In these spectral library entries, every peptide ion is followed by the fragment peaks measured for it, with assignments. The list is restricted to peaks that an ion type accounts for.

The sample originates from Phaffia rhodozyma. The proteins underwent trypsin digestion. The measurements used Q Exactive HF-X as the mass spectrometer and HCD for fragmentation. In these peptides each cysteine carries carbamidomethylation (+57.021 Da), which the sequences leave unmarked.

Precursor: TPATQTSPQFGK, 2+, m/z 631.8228
• mz=120.081; y=276; ann=imm F
• mz=129.102; y=653; ann=y1-18
• mz=130.086; y=293; ann=y1-17
• mz=147.113; y=415; ann=y1
• mz=171.113; y=815; ann=a2
• mz=199.107; y=905; ann=b2
• mz=204.134; y=505; ann=y2
• mz=252.134; y=391; ann=b3-18
• mz=270.145; y=888; ann=b3
• mz=351.202; y=661; ann=y3
• mz=572.293; y=418; ann=y11-18^2
• mz=576.313; y=1000; ann=y5
• mz=581.299; y=619; ann=y11^2
• mz=622.816; y=278; ann=p-18^2
• mz=663.346; y=505; ann=y6
• mz=764.393; y=825; ann=y7
• mz=875.425; y=310; ann=y8-17
• mz=892.450; y=404; ann=y8
• mz=993.502; y=790; ann=y9
• mz=1064.537; y=784; ann=y10
Certainty: 0.99

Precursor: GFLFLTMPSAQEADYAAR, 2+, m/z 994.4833
• mz=120.081; y=144; ann=imm F
• mz=136.076; y=83; ann=imm Y
• mz=175.119; y=66; ann=y1
• mz=205.098; y=103; ann=b2
• mz=318.181; y=345; ann=b3
• mz=437.256; y=60; ann=a4
• mz=465.252; y=83; ann=b4
• mz=480.257; y=200; ann=y4
• mz=589.777; y=61; ann=y11^2
• mz=666.321; y=49; ann=y6
• mz=1081.491; y=55; ann=y10
• mz=1160.541; y=51; ann=y11-18
• mz=1178.544; y=1000; ann=y11
• mz=1309.586; y=202; ann=y12
• mz=1410.626; y=222; ann=y13
• mz=1411.629; y=247; ann=y13 iso1
• mz=1523.722; y=65; ann=y14
• mz=1524.725; y=90; ann=y14 iso1
Certainty: 0.99

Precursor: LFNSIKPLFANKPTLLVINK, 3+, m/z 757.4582
• mz=120.081; y=452; ann=imm F
• mz=129.102; y=1000; ann=y1-18
• mz=130.086; y=91; ann=y1-17
• mz=147.113; y=176; ann=y1
• mz=199.108; y=66; ann=PT internal
• mz=202.082; y=93; ann=NS internal
• mz=233.165; y=775; ann=a2
• mz=243.145; y=184; ann=y2-18
• mz=244.129; y=123; ann=y2-17
• mz=261.157; y=708; ann=b2
• mz=262.118; y=92; ann=FN internal
• mz=294.181; y=72; ann=PTL-18 internal
• mz=297.156; y=140; ann=NSI-18 internal
• mz=312.191; y=79; ann=PTL internal
• mz=315.166; y=129; ann=NSI internal
• mz=374.239; y=276; ann=y3
• mz=375.202; y=133; ann=b3
• mz=425.275; y=223; ann=PTLL internal
• mz=444.224; y=243; ann=b4-18
• mz=449.292; y=141; ann=y8^2
• mz=462.234; y=195; ann=b4
• mz=473.308; y=145; ann=y4
• mz=486.307; y=71; ann=KPLF internal
• mz=524.344; y=255; ann=PTLLV internal
• mz=547.324; y=96; ann=a5
• mz=557.308; y=115; ann=b5-18
• mz=575.318; y=90; ann=b5
• mz=586.391; y=94; ann=y5
• mz=670.740; y=66; ann=y18^3
• mz=671.386; y=154; ann=PLFANK internal
• mz=699.476; y=77; ann=y6
• mz=751.786; y=71; ann=p-17^3
• mz=775.963; y=83; ann=y14-17^2
• mz=782.454; y=69; ann=b7-18
• mz=784.481; y=204; ann=y14^2
• mz=848.530; y=142; ann=y15^2
• mz=897.577; y=979; ann=y8
• mz=913.552; y=64; ann=b8
• mz=948.591; y=64; ann=y17^2
• mz=1005.609; y=141; ann=b18^2
• mz=1060.620; y=77; ann=b9
• mz=1113.642; y=76; ann=b10-18
• mz=1131.659; y=97; ann=b10
• mz=1245.698; y=124; ann=b11
• mz=1373.790; y=62; ann=b12
• mz=1567.954; y=90; ann=y14
Certainty: 0.99

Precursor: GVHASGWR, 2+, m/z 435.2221
• mz=110.071; y=661; ann=imm H
• mz=129.102; y=336; ann=a2
• mz=141.066; y=63; ann=AS-18 internal
• mz=157.097; y=34; ann=b2
• mz=158.092; y=41; ann=y1-17
• mz=159.076; y=119; ann=AS internal
• mz=159.091; y=35; ann=imm W
• mz=175.119; y=164; ann=y1
• mz=181.108; y=80; ann=HA-28 internal
• mz=209.103; y=180; ann=HA internal
• mz=276.145; y=218; ann=b3-18
• mz=294.156; y=259; ann=b3
• mz=357.177; y=1000; ann=y6^2
• mz=365.193; y=39; ann=b4
• mz=418.220; y=51; ann=y3
• mz=505.251; y=449; ann=y4
• mz=558.279; y=32; ann=y5-18
• mz=576.288; y=858; ann=y5
• mz=713.347; y=193; ann=y6
Certainty: 0.99

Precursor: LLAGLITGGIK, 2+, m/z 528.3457
• mz=129.102; y=52; ann=y1-18
• mz=147.113; y=67; ann=y1
• mz=157.133; y=38; ann=LA-28 internal
• mz=185.128; y=47; ann=LA internal
• mz=187.144; y=101; ann=IT-28 internal
• mz=197.128; y=35; ann=IT-18 internal
• mz=199.180; y=983; ann=a2
• mz=215.139; y=149; ann=IT internal
• mz=227.175; y=448; ann=b2
• mz=242.150; y=92; ann=LAG internal
• mz=260.197; y=81; ann=y2
• mz=298.212; y=32; ann=b3
• mz=310.212; y=37; ann=LIT-18 internal
• mz=317.218; y=48; ann=y3
• mz=327.239; y=57; ann=a4
• mz=328.222; y=38; ann=LIT internal
• mz=355.234; y=59; ann=b4
• mz=374.239; y=113; ann=y4
• mz=475.287; y=230; ann=y5
• mz=588.371; y=193; ann=y6
• mz=701.456; y=72; ann=y7
• mz=758.477; y=314; ann=y8
• mz=829.514; y=1000; ann=y9
• mz=942.598; y=106; ann=y10
Certainty: 0.99